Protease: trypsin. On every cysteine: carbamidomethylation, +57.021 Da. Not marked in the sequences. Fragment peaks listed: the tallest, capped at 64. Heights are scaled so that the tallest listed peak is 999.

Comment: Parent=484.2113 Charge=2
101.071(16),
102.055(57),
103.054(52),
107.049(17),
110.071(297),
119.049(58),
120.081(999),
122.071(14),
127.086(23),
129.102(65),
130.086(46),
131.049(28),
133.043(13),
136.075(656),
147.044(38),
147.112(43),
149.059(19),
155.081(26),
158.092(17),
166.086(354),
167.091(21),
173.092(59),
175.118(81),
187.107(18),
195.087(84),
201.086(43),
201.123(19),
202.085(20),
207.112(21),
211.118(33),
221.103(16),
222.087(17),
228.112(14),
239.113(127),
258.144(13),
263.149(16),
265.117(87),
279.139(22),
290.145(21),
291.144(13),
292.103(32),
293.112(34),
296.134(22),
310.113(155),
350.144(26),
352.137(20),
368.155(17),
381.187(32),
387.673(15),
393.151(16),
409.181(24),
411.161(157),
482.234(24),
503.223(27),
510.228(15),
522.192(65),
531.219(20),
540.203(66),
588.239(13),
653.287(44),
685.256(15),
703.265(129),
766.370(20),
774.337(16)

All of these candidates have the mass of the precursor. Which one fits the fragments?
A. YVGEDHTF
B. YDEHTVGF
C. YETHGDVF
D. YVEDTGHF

C, that is, YETHGDVF. b and y ions matched in the spectrum: 1 for A, 1 for B, 6 for C and 1 for D.

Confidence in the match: probable
Interpreted peaks: 120.081 F immonium | 136.075 Y immonium | 166.086 y1 | 110.071 H immonium | 411.161 internal THGD | 310.113 internal HGD | 703.265 b6 | 239.113 internal TH | 265.117 a2 | 195.087 internal HG | 102.055 E immonium | 293.112 b2 | 211.118 internal TH-28 | 503.223 a4 | 350.144 internal ETH-18 | 409.181 internal HGDV | 296.134 internal THG | 167.091 internal HG-28 | 352.137 b6^2 | 531.219 b4 | 368.155 internal ETH | 221.103 internal TH-18 | 685.256 b6-18 | 588.239 b5